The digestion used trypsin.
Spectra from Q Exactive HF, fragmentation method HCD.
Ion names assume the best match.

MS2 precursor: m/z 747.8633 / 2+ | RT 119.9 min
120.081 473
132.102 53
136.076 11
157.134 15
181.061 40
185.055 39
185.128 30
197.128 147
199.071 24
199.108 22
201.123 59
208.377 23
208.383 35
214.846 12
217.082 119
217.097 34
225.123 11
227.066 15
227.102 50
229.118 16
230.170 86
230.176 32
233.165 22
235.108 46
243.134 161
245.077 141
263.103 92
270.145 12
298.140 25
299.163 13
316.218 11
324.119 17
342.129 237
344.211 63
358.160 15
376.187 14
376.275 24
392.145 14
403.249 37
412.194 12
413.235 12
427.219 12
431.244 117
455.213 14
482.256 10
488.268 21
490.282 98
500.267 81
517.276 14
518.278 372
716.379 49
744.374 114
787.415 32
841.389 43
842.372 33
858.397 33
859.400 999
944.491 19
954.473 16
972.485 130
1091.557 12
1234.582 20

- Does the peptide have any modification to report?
  Yes, modified as follows: a TMT 6/10/11-plex tag on the N-terminus.

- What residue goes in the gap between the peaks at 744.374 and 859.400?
  gap=115.026; residue=aspartate (D); residue mass=115.027

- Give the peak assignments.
  imm F 120.081, y1 132.102, internal PE-28 199.108, internal DL-28 201.123, internal ED-28 217.082, internal ED-18 227.066, internal PE 227.102, internal DL 229.118, cleaved tag 230.170, internal FD-28 235.108, y2-18 243.134, internal ED 245.077, internal FD 263.103, a1 316.218, internal PED-18 324.119, internal PED 342.129, b1 344.211, y3-18 358.160, internal DLF 376.187, internal FDE 392.145, a2 403.249, b2-18 413.235, b2 431.244, internal PEDL 455.213, a3 490.282, b3-18 500.267, b3 518.278, a5 716.379, b5 744.374, b6-18 841.389, b6-17 842.372, b6 859.400, a7 944.491, b7-18 954.473, b7 972.485, b9 1234.582

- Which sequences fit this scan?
  (tmt)-NSSPEDLFDEI
Match probability: 0.99
Next best: -

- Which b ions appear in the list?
  b1, b2, b3, b5, b6, b7 and b9.